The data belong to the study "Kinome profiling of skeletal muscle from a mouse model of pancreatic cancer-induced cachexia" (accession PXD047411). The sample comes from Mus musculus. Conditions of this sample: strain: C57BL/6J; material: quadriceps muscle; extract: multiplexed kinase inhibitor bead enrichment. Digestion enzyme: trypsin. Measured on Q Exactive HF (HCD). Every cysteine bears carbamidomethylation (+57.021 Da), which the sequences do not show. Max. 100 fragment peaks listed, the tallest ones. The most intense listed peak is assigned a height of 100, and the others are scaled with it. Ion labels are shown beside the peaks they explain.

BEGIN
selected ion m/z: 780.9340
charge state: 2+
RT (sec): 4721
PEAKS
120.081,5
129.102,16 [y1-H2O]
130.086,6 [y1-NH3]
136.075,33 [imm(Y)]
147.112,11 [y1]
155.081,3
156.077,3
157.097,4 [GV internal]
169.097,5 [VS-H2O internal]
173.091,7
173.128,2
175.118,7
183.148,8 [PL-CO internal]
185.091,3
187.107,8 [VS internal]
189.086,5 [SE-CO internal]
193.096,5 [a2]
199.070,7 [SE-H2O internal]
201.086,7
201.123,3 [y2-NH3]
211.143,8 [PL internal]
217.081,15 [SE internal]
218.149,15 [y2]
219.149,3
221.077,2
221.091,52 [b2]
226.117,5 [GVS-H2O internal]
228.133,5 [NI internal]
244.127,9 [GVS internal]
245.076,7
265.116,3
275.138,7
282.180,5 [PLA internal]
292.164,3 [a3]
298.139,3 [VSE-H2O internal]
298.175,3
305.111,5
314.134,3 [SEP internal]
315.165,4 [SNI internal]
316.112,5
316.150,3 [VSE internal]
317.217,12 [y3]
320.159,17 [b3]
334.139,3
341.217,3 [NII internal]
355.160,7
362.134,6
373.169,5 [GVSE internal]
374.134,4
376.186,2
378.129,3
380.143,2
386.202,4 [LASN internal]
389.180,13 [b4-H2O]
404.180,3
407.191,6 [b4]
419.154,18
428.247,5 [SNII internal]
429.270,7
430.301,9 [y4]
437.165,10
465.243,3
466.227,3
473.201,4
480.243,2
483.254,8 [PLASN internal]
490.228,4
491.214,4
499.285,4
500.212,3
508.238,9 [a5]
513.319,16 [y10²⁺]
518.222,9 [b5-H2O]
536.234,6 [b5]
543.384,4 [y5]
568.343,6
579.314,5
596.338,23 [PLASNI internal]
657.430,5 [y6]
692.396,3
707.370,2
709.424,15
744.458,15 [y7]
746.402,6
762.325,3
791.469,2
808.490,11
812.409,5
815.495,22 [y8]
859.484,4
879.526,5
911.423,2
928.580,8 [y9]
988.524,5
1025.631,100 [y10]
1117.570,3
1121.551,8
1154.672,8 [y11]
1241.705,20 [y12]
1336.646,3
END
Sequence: YGVSEPLASNIIVAK
Reliability: 0.99
Mods: none | Molecular formula: C71H117N17O22 | Monoisotopic mass: 1559.8559 Da | Intensity explained: 69% | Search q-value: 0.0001 | Protein match: Titin (Ttn, A2ASS6) | Location: 29526-29540
Another precursor seems to contribute: AEDEEEINAELTAK, 2+, precursor 781.36. Ions: b2 201.086, b3 316.112, y7 746.402, y8 859.484, y9 988.524, y10 1117.570